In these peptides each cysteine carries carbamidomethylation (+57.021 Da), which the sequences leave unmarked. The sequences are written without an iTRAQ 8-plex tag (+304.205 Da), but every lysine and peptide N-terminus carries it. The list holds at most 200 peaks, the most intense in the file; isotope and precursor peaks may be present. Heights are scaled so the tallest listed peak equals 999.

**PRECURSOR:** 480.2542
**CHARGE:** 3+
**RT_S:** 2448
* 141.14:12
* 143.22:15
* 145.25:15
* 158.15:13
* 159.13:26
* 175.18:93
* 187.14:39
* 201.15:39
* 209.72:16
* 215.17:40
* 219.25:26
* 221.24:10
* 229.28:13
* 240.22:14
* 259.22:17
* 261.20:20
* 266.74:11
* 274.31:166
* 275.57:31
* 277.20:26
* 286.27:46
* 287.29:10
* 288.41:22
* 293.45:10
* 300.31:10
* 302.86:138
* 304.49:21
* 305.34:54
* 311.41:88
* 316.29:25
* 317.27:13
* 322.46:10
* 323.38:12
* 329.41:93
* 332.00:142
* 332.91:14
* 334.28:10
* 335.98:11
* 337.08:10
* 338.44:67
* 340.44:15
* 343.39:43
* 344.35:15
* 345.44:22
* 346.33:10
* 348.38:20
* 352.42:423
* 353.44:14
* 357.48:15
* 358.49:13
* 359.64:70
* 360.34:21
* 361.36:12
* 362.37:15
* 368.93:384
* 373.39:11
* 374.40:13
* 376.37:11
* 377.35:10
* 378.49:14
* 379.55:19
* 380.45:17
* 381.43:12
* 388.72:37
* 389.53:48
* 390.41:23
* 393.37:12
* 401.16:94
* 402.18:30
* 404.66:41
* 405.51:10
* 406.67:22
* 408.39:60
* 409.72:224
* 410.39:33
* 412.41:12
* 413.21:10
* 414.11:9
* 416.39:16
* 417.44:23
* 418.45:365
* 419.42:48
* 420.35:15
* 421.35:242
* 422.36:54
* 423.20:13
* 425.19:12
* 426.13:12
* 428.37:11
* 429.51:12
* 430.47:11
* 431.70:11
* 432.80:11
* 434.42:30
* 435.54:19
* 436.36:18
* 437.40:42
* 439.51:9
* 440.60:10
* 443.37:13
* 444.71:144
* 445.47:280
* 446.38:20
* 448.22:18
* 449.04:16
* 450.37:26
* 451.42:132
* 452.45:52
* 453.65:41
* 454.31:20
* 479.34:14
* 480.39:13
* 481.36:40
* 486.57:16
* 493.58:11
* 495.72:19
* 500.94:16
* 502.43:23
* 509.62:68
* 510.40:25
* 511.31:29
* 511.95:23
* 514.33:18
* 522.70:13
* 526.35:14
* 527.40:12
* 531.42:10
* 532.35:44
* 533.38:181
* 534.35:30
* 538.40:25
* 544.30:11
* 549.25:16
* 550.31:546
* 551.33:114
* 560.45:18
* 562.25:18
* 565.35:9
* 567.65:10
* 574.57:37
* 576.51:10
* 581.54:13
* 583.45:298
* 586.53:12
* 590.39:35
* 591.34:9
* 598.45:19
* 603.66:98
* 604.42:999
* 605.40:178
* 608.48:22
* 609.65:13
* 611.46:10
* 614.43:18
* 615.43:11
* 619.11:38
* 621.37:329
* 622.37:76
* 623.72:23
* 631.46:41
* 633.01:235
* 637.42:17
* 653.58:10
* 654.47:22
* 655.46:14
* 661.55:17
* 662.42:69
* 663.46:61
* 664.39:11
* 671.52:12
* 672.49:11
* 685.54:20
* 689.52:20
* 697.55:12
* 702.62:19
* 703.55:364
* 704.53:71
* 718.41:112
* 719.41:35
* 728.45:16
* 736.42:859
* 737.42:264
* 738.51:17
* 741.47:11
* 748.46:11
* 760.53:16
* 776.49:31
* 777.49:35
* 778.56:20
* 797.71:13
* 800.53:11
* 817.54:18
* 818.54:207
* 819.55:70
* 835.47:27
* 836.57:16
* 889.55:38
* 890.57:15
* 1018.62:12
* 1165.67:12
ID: IDAVDAEM(+15.99)VR, 99%
Modified residues: oxidation on M8
Monoisotopic mass: 1437.7440 Da
Precursor mass error: -2.3 ppm
Bond coverage: 9 of 9
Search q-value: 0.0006
Order taken from the database: none
Identified fragments: 175.18 y1+, 274.31 y2+, 311.41 y5++, 352.42 b4++, 368.93 y6++, 409.72 b5++ or y7-NH3++, 418.45 y7++ or b1+, 421.35 y3+, 422.36 y3+ iso1, 445.47 b6++, 511.31 y9++, 532.35 y4-H2O+, 533.38 b2+, 534.35 b2+ iso1, 550.31 y4+, 551.33 y4+ iso1, 583.45 b8++, 604.42 b3+, 605.40 b3+ iso1, 621.37 y5+, 622.37 y5+ iso1, 633.01 b9++, 703.55 b4+, 704.53 b4+ iso1, 718.41 y6-H2O+, 736.42 y6+, 737.42 y6+ iso1, 818.54 b5+, 819.55 b5+ iso1, 835.47 y7+, 836.57 y7+ iso1, 889.55 b6+, 890.57 b6+ iso1

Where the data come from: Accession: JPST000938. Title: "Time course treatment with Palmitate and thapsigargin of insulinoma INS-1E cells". Source organism: Rattus rattus. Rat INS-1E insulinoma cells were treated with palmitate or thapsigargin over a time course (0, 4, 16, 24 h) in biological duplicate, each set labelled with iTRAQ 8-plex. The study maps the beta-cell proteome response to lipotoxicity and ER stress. Sample conditions: material: INS-1E insulinoma cells; strain: INS-1E. The digest was prepared with trypsin. The spectra come from LTQ Orbitrap Velos, and fragmentation was by CID. Fragment masses are of low resolution, good to about 0.5 m/z.